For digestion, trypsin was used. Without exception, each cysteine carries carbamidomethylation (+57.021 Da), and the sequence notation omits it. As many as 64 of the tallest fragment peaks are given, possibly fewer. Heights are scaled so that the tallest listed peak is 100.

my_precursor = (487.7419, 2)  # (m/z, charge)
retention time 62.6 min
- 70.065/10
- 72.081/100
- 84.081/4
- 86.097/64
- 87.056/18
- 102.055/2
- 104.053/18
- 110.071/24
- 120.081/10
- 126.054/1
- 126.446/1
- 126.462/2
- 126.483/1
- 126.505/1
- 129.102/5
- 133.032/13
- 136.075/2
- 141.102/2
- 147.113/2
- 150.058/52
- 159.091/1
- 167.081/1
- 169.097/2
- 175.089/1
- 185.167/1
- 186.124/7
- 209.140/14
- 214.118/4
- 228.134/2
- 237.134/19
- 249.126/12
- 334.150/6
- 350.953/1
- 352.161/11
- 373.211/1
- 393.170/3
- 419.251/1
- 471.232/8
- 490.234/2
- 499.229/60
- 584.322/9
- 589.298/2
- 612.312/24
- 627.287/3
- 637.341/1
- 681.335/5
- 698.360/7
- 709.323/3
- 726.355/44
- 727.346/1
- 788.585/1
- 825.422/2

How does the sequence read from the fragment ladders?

The precursor's neutral mass is 973.469 Da, given m/z 487.7419 and charge 2+.

b-ion ladder, read starting at the N-terminus, from a single proton (1.007):
b2 237.134: +236.127 = a mass that would fit H + V
b3 352.161: +115.027 = D
b4 499.229: +147.068 = F
b5 612.312: +113.083 = L/I
b6 726.355: +114.043 = N
b7 825.422: +99.067 = V
Last b ion to whole peptide (MH+, less water): 131.04 = M

These steps get as far as [236.127 Da]DFLNVM, leaving the gaps open. Read L as L or I.

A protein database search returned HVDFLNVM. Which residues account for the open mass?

Gap 236.127 -> HV (236.127)
Total: 973.469 Da calculated, 973.469 Da from the precursor.

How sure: confident, 99%
What each peak is: 72.081: V immonium; 86.097: L/I immonium; 499.229: b4; 150.058: y1; 726.355: b6; 110.071: H immonium; 612.312: b5; 237.134: b2; 87.056: N immonium; 104.053: M immonium; 209.140: a2; 249.126: y2; 352.161: b3; 120.081: F immonium; 584.322: a5; 471.232: a4; 186.124: int(NV-CO); 698.360: a6; 334.150: b3-H2O; 214.118: int(NV); 709.323: b6-NH3; 825.422: b7; 228.134: int(LN)